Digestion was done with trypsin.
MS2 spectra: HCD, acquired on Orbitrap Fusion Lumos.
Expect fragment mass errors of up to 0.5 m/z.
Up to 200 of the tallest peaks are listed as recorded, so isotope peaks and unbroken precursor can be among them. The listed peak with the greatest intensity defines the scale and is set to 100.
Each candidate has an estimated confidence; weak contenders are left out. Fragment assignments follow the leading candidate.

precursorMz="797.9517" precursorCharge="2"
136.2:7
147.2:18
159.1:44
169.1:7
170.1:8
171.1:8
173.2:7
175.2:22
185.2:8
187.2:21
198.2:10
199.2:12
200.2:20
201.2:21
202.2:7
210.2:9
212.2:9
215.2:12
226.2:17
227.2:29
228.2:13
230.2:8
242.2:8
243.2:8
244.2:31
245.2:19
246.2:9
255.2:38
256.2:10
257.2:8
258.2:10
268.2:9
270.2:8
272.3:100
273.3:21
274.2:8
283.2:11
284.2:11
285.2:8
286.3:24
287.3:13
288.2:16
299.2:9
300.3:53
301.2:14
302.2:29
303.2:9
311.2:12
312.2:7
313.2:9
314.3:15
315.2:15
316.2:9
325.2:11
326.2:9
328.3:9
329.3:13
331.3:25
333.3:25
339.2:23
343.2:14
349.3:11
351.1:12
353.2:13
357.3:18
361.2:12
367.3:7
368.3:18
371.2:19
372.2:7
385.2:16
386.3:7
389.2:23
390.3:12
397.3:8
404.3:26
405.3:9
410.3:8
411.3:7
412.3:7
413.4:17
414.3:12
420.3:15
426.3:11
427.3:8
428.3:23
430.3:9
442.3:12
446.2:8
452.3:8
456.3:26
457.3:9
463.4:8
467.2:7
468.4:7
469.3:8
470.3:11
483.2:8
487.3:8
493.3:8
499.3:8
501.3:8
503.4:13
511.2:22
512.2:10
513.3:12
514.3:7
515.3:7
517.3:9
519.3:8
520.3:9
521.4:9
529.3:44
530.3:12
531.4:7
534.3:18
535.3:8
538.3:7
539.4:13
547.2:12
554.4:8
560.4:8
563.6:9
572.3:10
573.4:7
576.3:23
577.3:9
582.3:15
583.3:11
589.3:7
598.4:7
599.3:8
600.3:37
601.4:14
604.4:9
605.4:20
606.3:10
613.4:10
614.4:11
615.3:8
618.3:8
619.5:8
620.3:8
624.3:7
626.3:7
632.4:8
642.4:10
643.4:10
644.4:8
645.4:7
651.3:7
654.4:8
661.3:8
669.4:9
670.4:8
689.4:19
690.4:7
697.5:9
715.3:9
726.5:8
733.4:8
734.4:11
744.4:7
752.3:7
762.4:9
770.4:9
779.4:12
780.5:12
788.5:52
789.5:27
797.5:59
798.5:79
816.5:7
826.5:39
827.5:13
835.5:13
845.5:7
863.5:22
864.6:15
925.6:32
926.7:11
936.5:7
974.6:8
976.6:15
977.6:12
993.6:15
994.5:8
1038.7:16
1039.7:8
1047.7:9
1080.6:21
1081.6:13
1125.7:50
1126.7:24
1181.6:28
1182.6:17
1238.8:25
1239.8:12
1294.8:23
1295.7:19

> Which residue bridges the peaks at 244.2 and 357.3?
Delta = 113.1; match: leucine or isoleucine (L/I) (residue mass 113.1).

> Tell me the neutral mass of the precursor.
1593.889 Da = 2 × (m/z − 1.00728).

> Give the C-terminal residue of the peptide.
Arginine (R).

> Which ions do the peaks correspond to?
y1: 175.2
b3-18: 226.2
b3: 244.2
y2: 303.2
a4: 329.3
b4-18: 339.2
b4: 357.3
y3: 390.3
b5-18: 452.3
y8^2: 463.4
b5: 470.3
y4: 519.3
b6-18: 539.4
y5: 576.3
y5 M+1: 577.3
y6: 689.4
y6 M+1: 690.4
prec-18^2: 788.5
y7: 826.5
y7 M+1: 827.5
y8: 925.6
y8 M+1: 926.7
y9: 1038.7
y9 M+1: 1039.7
y10: 1125.7
y10 M+1: 1126.7
y11: 1238.8
y11 M+1: 1239.8

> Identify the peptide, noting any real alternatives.
AATLLSLVHIGESQR (99%)

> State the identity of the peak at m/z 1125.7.
The identity of the m/z 1125.7 peak is y10: the last 10 residues (SLVHIGESQR), charge 1+.

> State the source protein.
Uncharacterized protein (Tb08.26E13.480, Q57X07), residues 716 to 730.

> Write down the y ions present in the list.
y1, y2, y3, y4, y5, y6, y7, y8, y9, y10 and y11.

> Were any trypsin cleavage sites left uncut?
Missed cleavages: none.